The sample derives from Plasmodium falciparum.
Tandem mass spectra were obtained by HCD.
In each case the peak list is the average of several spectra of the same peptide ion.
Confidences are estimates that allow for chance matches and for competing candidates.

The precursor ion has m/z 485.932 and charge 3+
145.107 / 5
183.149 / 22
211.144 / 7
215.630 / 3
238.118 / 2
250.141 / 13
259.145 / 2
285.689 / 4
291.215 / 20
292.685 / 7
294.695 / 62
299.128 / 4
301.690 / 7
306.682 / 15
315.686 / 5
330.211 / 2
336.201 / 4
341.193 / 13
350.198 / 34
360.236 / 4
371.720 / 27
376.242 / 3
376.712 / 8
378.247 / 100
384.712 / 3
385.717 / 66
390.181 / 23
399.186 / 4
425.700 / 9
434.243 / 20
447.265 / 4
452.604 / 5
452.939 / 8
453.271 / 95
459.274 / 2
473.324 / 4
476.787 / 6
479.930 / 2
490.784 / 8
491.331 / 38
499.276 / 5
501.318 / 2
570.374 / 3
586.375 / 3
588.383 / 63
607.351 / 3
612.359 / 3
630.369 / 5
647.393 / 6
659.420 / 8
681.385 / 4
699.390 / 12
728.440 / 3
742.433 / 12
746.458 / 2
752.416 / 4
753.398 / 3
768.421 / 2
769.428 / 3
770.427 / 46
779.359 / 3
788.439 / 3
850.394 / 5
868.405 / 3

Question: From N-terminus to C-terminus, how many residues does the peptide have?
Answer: Peptide length = 10 residues.

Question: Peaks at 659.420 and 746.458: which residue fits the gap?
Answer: For a gap of 87.038, the match is serine (S), with residue mass 87.032.

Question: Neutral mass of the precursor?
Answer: M = (m/z − 1.00728) × 3 = 1454.774 Da.

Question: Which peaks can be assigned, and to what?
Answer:
whole tag	145.11
int(PI-CO)	183.15
int(PI)	211.14
b2++	215.63
b3-H3PO4++	250.14
y4-H2O++	285.69
y1	291.22
y4++	294.70
b3++	299.13
b4-H3PO4++	306.68
y5++	330.21
b5-H3PO4++	350.20
y2-H2O	360.24
y2	378.25
b6-H3PO4++	385.72
b5-H2O++	390.18
b5++	399.19
b6-H2O++	425.70
b7-H3PO4++	434.24
precursor-H3PO4+++	453.27
y3-H2O	473.32
precursor-H2O+++	479.93
b8-H3PO4++	490.78
y3	491.33
b3-H3PO4	499.28
y4-H2O	570.37
y4	588.38
b4-H3PO4	612.36
y5	659.42
b5-H3PO4	699.39
y6-H2O	728.44
y6	746.46
b6-H3PO4	770.43
b5-H2O	779.36
b6-H2O	850.39
b6	868.41

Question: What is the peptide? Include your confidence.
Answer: {"[iTRAQ4plex]-RES[Phospho]LSAPISK[iTRAQ4plex]": "98%"}

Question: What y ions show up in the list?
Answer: y1, y2, y3, y4, y5 and y6.

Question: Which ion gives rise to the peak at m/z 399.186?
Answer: The annotation at m/z 399.186 is b5++, which stands for the first 5 residues (RESLS), charge 2+.

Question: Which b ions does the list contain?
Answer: b2, b3, b5 and b6.